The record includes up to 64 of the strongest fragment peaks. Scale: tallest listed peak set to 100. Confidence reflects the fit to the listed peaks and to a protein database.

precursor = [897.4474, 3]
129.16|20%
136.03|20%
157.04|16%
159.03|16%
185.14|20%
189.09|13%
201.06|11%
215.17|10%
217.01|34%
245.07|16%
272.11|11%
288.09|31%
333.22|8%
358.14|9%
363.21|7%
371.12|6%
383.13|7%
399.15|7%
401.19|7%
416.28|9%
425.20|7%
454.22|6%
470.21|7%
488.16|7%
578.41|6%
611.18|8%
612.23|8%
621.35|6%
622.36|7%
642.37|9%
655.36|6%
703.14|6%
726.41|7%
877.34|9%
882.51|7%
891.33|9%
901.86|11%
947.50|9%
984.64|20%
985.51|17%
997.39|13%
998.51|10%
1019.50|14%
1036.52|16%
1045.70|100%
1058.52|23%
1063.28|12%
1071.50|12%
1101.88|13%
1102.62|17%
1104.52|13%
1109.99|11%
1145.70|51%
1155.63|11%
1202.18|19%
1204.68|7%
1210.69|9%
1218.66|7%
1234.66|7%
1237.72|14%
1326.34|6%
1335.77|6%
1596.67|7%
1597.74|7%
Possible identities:
#1 SEALSLPTVRDWTLEDSSQELWK 99%
Mods: none | Precursor mass error: -1.2 ppm | Intensity explained: 53% | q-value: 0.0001 | Taxon: Mus musculus | Measured neutral mass: 2689.320 Da | Order taken from the database: S1-E2, T8-W12, L14-D16, E20-L21, W22-K23
Matched peaks:
- y2, 333.22
- y5, 703.14
- y7, 877.34
- y10, 1234.66
- y11, 1335.77
- y16++, 997.39
- y17++, 1045.70
- y18++, 1101.88
- y19++, 1145.70
- y20++, 1202.18
- y21++, 1237.72
- b2, 217.01
- b3, 288.09
- b4, 401.19
- b4++, 201.06
- b5, 488.16
- b19++, 1058.52
- y1-H2O, 129.16
- y9-NH3, 1104.52
- b4-H2O, 383.13
- b5-H2O, 470.21
- a2, 189.09
- b10-H2O or y17-H2O++, 1036.52
- imm(W), 159.03

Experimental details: Protein cleavage by trypsin. Instrument: Orbitrap Fusion; fragmentation: HCD. Fragment tolerance: 0.5 m/z.